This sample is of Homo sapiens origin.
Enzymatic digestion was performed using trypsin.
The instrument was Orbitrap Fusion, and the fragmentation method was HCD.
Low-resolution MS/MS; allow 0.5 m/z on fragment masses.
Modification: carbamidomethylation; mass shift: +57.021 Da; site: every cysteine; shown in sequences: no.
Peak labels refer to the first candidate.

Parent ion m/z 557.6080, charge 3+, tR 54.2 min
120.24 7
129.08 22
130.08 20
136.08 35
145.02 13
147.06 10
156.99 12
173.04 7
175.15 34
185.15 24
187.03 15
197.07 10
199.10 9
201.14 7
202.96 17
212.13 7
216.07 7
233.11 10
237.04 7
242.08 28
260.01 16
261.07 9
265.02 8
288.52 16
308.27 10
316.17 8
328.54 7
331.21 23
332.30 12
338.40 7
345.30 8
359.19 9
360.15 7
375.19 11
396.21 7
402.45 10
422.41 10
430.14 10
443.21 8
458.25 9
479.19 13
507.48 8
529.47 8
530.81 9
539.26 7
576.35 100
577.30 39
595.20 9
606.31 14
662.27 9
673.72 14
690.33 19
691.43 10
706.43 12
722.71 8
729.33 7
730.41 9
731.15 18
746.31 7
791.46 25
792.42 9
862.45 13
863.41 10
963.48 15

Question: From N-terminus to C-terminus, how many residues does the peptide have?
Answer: 17 residues long.

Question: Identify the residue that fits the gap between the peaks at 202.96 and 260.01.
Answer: The distance between the peaks is 57.05, which fits the residue mass of glycine (G), 57.02.

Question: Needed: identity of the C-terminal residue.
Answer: Lysine (K)

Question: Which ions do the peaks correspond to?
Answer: 147.06 y1 +K | 422.41 y4 +GFA | 479.19 y5 +G | 576.35 y6 +P | 690.33 y7 +N | 791.46 y8 +T | 862.45 y9 +A | 963.48 y10 +T | 706.43 y14(2+) | 202.96 b2 +DS | 260.01 b3 +G | 331.21 b4 +A | 595.20 b6 +YT | 129.08 y1-H2O | 201.14 y2-NH3 | 242.08 b3-H2O | 175.15 a2 | 120.24 immonium F | 136.08 immonium Y | 577.30 y6 M+1 | 691.43 y7 M+1 | 792.42 y8 M+1

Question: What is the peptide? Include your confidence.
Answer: DSGAYTLTATNPGGFAK
Match confidence: 99%

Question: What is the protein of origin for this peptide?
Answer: Titin (TTN, Q8WZ42), residues 22455 to 22471.